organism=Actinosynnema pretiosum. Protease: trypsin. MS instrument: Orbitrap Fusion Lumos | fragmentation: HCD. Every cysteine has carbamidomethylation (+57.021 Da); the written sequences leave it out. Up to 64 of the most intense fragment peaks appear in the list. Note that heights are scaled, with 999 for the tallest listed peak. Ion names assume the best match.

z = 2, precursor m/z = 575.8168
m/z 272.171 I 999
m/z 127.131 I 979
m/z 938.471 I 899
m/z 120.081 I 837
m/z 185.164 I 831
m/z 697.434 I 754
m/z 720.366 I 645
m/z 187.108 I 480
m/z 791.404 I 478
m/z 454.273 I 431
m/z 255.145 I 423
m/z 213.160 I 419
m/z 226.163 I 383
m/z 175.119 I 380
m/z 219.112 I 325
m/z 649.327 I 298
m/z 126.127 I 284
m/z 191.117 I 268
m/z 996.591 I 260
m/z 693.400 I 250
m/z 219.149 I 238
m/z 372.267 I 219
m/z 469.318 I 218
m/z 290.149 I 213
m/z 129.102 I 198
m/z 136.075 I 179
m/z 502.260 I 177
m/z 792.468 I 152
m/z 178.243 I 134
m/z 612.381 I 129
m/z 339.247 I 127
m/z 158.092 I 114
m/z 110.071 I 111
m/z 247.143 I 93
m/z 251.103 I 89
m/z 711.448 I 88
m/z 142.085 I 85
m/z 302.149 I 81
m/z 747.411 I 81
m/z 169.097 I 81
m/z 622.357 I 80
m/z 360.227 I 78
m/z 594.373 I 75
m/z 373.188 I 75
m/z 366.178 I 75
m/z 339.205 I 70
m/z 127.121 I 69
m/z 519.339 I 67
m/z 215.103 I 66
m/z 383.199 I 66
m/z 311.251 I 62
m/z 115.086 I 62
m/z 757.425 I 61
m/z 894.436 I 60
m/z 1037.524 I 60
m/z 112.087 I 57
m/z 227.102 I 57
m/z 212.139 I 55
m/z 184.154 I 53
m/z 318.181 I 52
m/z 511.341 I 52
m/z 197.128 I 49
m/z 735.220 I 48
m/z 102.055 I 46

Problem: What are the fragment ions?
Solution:
| m/z | ion |
|---|---|
| 102.06 | Imm-E |
| 112.09 | Imm-R-NH3 |
| 120.08 | Imm-F |
| 158.09 | y_1-NH3 |
| 175.12 | y_1 |
| 185.16 | a_2 |
| 191.12 | int FA-CO |
| 213.16 | b_2 |
| 219.11 | int FA |
| 219.15 | int VF-CO |
| 227.10 | int EP |
| 247.14 | int VF |
| 255.15 | y_2-NH3 |
| 272.17 | y_2 |
| 290.15 | int FAA |
| 318.18 | int VFA |
| 360.23 | b_3 |
| 383.20 | y_3-H2O |
| 502.26 | y_4 |
| 649.33 | y_5 |
| 720.37 | y_6 |
| 791.40 | y_7 |
| 938.47 | y_8 |

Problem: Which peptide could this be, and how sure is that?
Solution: LVFAAFTEPR (confidence 99%)

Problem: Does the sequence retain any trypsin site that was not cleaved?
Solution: Zero.